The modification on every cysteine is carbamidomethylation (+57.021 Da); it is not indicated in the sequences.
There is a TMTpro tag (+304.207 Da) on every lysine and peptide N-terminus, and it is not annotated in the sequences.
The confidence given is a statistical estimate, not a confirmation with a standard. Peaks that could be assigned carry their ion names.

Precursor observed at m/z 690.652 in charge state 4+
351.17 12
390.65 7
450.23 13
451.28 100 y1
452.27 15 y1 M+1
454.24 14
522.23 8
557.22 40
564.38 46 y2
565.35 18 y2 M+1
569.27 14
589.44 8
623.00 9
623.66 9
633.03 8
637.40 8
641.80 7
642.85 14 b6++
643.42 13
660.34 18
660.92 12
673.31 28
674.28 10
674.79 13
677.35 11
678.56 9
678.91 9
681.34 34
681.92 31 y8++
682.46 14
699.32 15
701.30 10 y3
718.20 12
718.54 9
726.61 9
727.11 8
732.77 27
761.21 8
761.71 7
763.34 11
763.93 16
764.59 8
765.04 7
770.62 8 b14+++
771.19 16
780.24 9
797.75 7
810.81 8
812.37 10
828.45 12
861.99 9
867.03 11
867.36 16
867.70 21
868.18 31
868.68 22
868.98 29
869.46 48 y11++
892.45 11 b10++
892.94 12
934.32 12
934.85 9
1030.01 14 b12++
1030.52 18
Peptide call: KALTDFIQEEFQHLK
Match confidence: firm
Molecular formula: C109[13C]21H206N24[15N]6O34; Backbone bonds with an ion: 7 of 14; Protein: Tafazzin (TAFAZZIN, Q16635); Residues: 234-248; Organism: Homo sapiens

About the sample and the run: The sample under study is from Homo sapiens. Ramos cells treated with competitors (50 µM, 3 h) then alkyne probes (10 µM, 1 h); lysate click-conjugated to biotin-azide, streptavidin-enriched, on-bead trypsin digest, TMT labelled, fractionated; C18 nanoLC, Orbitrap MS3-based TMT quantification. Protein digestion was performed with trypsin. Fragmented by CID. Fragment tolerance: 0.5 m/z.